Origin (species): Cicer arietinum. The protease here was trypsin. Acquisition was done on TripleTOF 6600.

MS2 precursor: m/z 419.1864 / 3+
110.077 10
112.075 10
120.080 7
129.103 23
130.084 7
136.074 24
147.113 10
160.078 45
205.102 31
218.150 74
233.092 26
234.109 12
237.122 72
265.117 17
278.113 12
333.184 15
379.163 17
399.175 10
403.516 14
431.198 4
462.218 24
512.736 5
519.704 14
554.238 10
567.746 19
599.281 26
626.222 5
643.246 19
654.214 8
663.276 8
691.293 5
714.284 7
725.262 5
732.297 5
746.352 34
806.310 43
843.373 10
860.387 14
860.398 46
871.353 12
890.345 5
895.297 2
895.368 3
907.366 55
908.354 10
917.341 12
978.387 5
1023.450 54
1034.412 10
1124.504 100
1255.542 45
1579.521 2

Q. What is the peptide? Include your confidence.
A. MTYNFHEDAK
Posterior probability: 99%

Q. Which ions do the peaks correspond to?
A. imm. F (120.080) | y1-H2O (129.103) | y1-NH3 (130.084) | imm. Y (136.074) | y1 (147.113) | a2 (205.102) | y2 (218.150) | b2 (233.092) | internal-TY-CO (237.122) | internal-TY (265.117) | internal-YN (278.113) | internal-TYN (379.163) | internal-NFH (399.175) | y4 (462.218) | b8^2+ (519.704) | y9-NH3^2+ (554.238) | y5 (599.281) | y6 (746.352) | y7-NH3 (843.373) | y7 (860.387) | y8 (1023.450) | y9 (1124.504) | parent (1255.542)

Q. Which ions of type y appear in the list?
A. y1, y2, y4, y5, y6, y7, y8 and y9.

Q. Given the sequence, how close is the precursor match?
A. m/z calculated: 419.1853. Resulting error: +2.7 ppm.

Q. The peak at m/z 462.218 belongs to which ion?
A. m/z 462.218 is identified as y4, representing the last 4 residues (EDAK), charge 1+.

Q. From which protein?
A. Eukaryotic translation initiation factor isoform 4E (LOC101515432, A0A1S2Y2N2), residues 184 to 193.